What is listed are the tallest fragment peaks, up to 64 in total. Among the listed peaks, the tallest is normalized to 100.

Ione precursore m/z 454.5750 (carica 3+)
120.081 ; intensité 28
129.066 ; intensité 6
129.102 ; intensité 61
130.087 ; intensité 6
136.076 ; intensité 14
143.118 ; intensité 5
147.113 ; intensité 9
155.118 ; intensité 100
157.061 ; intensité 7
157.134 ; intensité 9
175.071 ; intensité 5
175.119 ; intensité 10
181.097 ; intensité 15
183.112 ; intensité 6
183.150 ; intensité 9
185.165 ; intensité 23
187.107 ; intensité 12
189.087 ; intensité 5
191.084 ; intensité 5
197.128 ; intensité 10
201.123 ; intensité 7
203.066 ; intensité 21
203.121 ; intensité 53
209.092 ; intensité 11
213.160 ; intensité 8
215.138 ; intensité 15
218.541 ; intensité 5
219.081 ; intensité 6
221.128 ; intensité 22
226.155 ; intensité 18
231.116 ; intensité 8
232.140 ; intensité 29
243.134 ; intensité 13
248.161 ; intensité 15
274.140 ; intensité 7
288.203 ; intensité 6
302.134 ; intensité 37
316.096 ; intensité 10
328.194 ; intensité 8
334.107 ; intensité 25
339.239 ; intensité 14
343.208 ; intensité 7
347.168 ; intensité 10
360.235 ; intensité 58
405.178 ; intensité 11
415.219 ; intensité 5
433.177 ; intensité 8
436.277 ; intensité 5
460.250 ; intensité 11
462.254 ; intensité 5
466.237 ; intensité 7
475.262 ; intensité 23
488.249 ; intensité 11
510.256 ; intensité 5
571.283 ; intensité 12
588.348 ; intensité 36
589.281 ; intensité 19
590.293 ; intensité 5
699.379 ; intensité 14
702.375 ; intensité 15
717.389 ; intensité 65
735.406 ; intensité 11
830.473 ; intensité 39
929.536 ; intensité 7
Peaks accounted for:
y1-H2O 129.10
y1-NH3 130.09
y1 147.11
a2 203.12
b2 231.12
internal SDV 302.13
internal MSD-H2O 316.10
internal MSD 334.11
y3-NH3 343.21
y3 360.24
a4 405.18
internal SDVI 415.22
b4 433.18
y4 475.26
y5 588.35
y6-H2O 699.38
y6 717.39
y7 830.47
y8 929.54
Shortlist:
1. VMSDVIELDGRK: 99%
Modified residues: none | Precursor mass error: +0.8 ppm | Share of listed intensity explained: 45% | Bonds covered: 8 of 11 | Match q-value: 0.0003

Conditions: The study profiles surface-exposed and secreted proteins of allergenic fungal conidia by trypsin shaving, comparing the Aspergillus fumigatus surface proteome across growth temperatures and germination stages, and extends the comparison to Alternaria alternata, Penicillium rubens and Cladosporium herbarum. Sample conditions: organism: Alternaria alternata; material: resting conidia. The digesting enzyme was trypsin. Acquisition was done on Q Exactive.